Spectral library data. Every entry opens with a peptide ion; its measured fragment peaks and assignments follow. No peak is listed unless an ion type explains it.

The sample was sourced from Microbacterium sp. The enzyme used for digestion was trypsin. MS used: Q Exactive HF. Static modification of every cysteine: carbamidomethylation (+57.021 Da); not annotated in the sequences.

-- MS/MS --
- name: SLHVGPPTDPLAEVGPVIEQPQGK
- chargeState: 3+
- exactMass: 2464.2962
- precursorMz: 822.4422
Product m/z;INTENSITY;assignment
169.134;3884;int(PV-CO)
183.149;2519;int(PL-CO)
197.129;2573;int(PV)
201.087;2258;int(AE)
204.134;1913;y2
211.144;2074;int(PL)
226.118;1675;int(QP)
254.150;2430;int(VGP)
282.180;1518;int(PLA)
338.182;1714;b3
371.194;421;int(IEQ)
411.184;1257;int(PPTD)
411.238;958;y4-H2O
429.246;9999;y4
437.248;982;b4
540.281;2021;y5-NH3
557.303;1227;y5
686.345;3401;y6
799.435;4487;y7
898.495;1196;y8
904.451;4250;b9
995.555;6484;y9
1052.574;8290;y10
1114.589;1977;b11
1151.639;1138;y11
1185.625;1416;b12
1314.676;3083;b13
1413.727;1493;b14
1470.744;1407;b15
Reliability: confident

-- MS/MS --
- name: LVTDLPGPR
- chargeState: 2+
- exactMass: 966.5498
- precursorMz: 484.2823
Product m/z;INTENSITY;assignment
70.066;413;imm P
72.081;3715;imm V
74.061;107;imm T
86.097;9379;imm L/I
112.087;117;imm R-NH3
175.119;456;y1
185.165;9999;a2
201.124;327;int(VT)
213.160;2973;b2
217.082;471;int(TD)
255.147;248;y2-NH3
272.172;130;y2
316.151;235;int(VTD)
329.193;368;y3
330.166;335;int(TDL)
409.219;1053;y4-NH3
411.224;225;b4-H2O
426.246;4047;y4
429.234;121;b4
522.306;220;y5-NH3
539.330;4531;y5
654.357;987;y6
755.405;6078;y7
854.469;508;y8
Reliability: confident